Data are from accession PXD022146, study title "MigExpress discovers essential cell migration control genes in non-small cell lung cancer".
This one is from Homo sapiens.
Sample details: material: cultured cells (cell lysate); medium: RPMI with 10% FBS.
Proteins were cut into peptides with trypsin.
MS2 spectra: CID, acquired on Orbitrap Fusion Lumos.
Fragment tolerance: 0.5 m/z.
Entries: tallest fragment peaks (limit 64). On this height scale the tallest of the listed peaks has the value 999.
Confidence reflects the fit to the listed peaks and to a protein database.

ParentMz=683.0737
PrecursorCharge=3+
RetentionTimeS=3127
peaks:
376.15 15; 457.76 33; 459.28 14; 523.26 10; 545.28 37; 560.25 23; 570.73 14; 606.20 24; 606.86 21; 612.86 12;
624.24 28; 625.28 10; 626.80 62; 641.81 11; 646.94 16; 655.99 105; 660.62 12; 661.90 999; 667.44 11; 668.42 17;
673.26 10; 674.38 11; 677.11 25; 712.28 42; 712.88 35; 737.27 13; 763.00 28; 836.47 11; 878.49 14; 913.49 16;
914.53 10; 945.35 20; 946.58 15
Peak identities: 624.24 y(3) | 457.76 b(6)++ | 655.99 b(10)++ | 712.28 b(11)++ | 763.00 b(12)++ | 677.11 prec-H2O+++ | 625.28 y(3) M+1
Match: [TMT6plex]-ENGLRDILAVLTM[Oxidation]K[TMT6plex]
How sure: 99%
PTMs: a TMT 6/10/11-plex tag on the N-terminus, oxidation on M13 and a TMT 6/10/11-plex tag on K14 | Elemental formula: C84[13C]8H161N21[15N]2O26S | Calculated mass: 2046.1913 Da | Precursor error: +3.9 ppm | Matched intensity: 16% | Bond coverage: 4 of 13 | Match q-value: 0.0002 | Protein match: Heat shock 70 kDa protein 14 (HSPA14, Q0VDF9) | Position in protein: 470-483 | Stretches of unproven order: E1-D6, I7-V10, M13-K14